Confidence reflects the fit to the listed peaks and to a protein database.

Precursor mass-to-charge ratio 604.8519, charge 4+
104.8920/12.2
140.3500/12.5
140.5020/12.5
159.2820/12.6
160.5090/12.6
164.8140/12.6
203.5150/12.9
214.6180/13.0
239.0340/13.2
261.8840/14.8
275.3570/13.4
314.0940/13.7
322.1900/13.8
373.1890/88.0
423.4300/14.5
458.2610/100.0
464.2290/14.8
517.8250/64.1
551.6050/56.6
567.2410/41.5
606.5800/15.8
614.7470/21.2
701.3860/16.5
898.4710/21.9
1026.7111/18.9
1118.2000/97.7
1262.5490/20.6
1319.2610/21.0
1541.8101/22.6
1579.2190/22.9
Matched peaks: none
Best hit: no peptide assigned
Measured neutral mass: 2415.378 Da

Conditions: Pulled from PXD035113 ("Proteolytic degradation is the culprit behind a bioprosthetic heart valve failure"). organism=Homo sapiens. Proteolytic enzyme: trypsin. Acquisition instrument: maXis.